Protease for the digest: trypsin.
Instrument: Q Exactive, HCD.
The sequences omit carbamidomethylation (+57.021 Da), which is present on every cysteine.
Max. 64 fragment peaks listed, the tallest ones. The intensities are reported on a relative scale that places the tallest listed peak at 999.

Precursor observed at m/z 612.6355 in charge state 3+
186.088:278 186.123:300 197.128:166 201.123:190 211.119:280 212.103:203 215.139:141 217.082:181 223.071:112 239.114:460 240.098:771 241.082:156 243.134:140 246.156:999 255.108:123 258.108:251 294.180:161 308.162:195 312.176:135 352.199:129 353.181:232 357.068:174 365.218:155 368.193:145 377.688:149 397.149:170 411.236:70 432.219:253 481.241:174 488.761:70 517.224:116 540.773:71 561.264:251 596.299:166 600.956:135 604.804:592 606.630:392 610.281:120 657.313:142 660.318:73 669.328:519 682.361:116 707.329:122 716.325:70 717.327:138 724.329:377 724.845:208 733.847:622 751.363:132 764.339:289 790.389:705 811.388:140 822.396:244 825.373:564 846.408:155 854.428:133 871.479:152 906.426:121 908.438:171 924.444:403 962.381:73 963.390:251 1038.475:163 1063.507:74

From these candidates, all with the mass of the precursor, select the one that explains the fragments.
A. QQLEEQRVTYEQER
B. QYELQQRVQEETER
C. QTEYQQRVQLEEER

Best fit: A

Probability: 0.99
Labelled peaks: 432.219 y3+, 561.264 y4+, 724.329 y5+, 825.373 y6+, 924.444 y7+, 540.773 y8++, 604.804 y9++, 669.328 y10++, 733.847 y11++, 790.389 y12++, 854.428 y13++, 906.426 y7-H2O+, 1063.507 y8-NH3+, 596.299 y9-NH3++, 660.318 y10-H2O++, 724.845 y11-H2O++, 239.114 b2-H2O+, 240.098 b2-NH3+, 352.199 b3-H2O+, 353.181 b3-NH3+, 481.241 b4-H2O+, 610.281 b5-H2O+, 822.396 b13-H2O++, 606.630 p-H2O+++, 201.123 int. VT, 215.139 int. LE-CO, 243.134 int. LE, 258.108 int. EQ